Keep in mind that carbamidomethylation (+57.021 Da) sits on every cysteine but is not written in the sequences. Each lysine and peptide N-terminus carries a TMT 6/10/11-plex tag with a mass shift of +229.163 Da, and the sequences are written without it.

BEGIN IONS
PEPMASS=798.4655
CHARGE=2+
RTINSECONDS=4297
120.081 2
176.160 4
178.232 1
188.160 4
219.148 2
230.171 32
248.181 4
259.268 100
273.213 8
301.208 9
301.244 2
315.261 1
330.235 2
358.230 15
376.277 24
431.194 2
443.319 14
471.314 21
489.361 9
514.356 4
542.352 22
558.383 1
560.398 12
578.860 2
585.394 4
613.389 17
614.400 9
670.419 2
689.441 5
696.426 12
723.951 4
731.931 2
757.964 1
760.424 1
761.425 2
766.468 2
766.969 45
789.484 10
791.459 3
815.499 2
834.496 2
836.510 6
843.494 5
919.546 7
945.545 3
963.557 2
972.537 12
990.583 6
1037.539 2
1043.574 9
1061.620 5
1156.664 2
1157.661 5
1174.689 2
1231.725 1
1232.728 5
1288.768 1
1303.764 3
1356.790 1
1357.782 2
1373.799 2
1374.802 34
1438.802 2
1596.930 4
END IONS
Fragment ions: F immonium at 120.081, tag ion at 230.171, a1 at 273.213, b1 at 301.208, a2 at 330.235, b2 at 358.230, y1 at 376.277, a3 at 443.319, b3 at 471.314, y2 at 489.361, a4 at 514.356, b4 at 542.352, y3 at 560.398, a5 at 585.394, b5 at 613.389, y4 at 689.441, b6-CH4SO at 696.426, b6 at 760.424, precursor-CH4SO++ at 766.468, y5 at 836.510, b7-CH4SO at 843.494, y6-CH4SO at 919.546, b8-CH4SO at 972.537, y7-CH4SO at 990.583, b9-CH4SO at 1043.574, y8-CH4SO at 1061.620, b10-CH4SO at 1156.664, y10-CH4SO at 1231.725
Proposed sequence: AGLAAM(+15.99)FEAIK
Certainty: 0.99
PTMs: oxidation on M6
Molecular formula: C67[13C]8H124N14[15N]2O19S
Theoretical neutral mass: 1594.9158 Da
Mass error: +0.4 ppm
Explained intensity: 49%
Backbone bonds with an ion: 10 of 10
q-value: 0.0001
Order not shown by the fragments: none

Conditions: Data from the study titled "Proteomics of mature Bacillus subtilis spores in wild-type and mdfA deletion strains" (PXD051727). The material is from Bacillus subtilis PY79. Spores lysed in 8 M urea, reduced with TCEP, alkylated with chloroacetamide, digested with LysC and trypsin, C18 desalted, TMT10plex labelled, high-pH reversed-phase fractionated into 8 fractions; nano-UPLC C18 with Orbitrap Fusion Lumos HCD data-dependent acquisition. Conditions of this sample: strain: PY79; material: mature spores; extract: high pH reversed-phase peptide fraction; fraction: 6. Digestion: trypsin.